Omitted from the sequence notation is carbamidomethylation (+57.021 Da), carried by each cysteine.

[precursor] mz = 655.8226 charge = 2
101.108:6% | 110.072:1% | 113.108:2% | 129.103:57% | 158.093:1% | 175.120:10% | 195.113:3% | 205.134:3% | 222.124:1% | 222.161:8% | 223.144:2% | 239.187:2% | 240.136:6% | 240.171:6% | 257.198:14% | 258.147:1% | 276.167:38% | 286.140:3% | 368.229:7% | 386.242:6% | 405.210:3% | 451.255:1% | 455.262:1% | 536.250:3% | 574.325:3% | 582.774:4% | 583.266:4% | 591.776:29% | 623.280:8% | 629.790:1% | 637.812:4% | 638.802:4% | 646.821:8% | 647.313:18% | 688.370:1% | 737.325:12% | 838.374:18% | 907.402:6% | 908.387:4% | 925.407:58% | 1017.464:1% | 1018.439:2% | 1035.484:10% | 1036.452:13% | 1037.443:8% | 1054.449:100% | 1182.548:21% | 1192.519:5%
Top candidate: KKESTNSMETR
Match confidence: 99%
Formula: C51H91N17O21S
Precursor mass error: +0.8 ppm
Protein match: Prefoldin subunit 3 (VBP1, P61758)
Location: 94-104
Order taken from the database: none
Fragment matches: 101.108 is a1 | 158.093 is y1-NH3 | 175.120 is y1 | 239.187 is b2-H2O | 240.136 is int. KE-H2O | 240.171 is b2-NH3 | 257.198 is b2 | 258.147 is int. KE | 276.167 is y2 | 368.229 is b3-H2O | 386.242 is b3 | 405.210 is y3 | 455.262 is b4-H2O | 536.250 is y4 | 574.325 is b5 | 582.774 is y10-H2O 2+ | 583.266 is y10-NH3 2+ | 591.776 is y10 2+ | 623.280 is y5 | 646.821 is prec-H2O 2+ | 647.313 is prec-NH3 2+ | 688.370 is b6 | 737.325 is y6 | 838.374 is y7 | 907.402 is y8-H2O | 908.387 is y8-NH3 | 925.407 is y8 | 1017.464 is b9-H2O | 1035.484 is b9 | 1054.449 is y9 | 1182.548 is y10

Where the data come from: Organism(s): Homo sapiens. Recorded for this sample: material: cell line; strain: PEO1. Peptides were produced with trypsin as the protease. Ions fragmented via HCD.